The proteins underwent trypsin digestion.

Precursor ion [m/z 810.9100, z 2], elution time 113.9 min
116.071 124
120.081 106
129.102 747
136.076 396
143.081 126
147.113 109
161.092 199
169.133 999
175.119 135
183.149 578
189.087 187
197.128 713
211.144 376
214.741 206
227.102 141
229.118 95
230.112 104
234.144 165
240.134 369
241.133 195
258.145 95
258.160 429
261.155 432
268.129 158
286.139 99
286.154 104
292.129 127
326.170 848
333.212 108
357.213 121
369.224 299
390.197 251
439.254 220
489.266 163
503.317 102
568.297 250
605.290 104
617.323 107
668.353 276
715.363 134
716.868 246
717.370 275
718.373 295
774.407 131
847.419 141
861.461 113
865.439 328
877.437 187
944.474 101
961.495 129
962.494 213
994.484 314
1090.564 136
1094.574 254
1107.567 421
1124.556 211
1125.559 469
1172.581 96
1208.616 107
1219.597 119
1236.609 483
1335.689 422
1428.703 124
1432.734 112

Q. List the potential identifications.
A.
* STPVELEFTQVEKN - 99%

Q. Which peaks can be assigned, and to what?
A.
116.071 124 [unknown]
120.081 106 [F immonium]
129.102 747 [unknown]
136.076 396 [unknown]
143.081 126 [unknown]
147.113 109 [unknown]
161.092 199 [a(2)]
169.133 999 [unknown]
175.119 135 [unknown]
183.149 578 [unknown]
189.087 187 [b(2)]
197.128 713 [unknown]
211.144 376 [unknown]
214.741 206 [unknown]
227.102 141 [unknown]
229.118 95 [unknown]
230.112 104 [unknown]
234.144 165 [unknown]
240.134 369 [unknown]
241.133 195 [unknown]
258.145 95 [a(3)]
258.160 429 [unknown]
261.155 432 [y(2)]
268.129 158 [b(3)-H2O]
286.139 99 [b(3)]
286.154 104 [unknown]
292.129 127 [unknown]
326.170 848 [int(PVE)]
333.212 108 [unknown]
357.213 121 [int(VEK)]
369.224 299 [unknown]
390.197 251 [y(3)]
439.254 220 [int(PVEL)]
489.266 163 [y(4)]
503.317 102 [unknown]
568.297 250 [int(PVELE)]
605.290 104 [unknown]
617.323 107 [y(5)]
668.353 276 [unknown]
715.363 134 [int(PVELEF)]
716.868 246 [y(12)++]
717.370 275 [y(12)++ iso1]
718.373 295 [y(6)]
774.407 131 [unknown]
847.419 141 [unknown]
861.461 113 [unknown]
865.439 328 [y(7)]
877.437 187 [unknown]
944.474 101 [unknown]
961.495 129 [unknown]
962.494 213 [unknown]
994.484 314 [y(8)]
1090.564 136 [unknown]
1094.574 254 [unknown]
1107.567 421 [y(9)]
1124.556 211 [unknown]
1125.559 469 [unknown]
1172.581 96 [unknown]
1208.616 107 [unknown]
1219.597 119 [unknown]
1236.609 483 [y(10)]
1335.689 422 [y(11)]
1428.703 124 [unknown]
1432.734 112 [y(12)]

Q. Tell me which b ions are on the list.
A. b2 and b3.

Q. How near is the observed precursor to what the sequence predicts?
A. The deviation from the calculated m/z of 810.9094 is +0.7 ppm.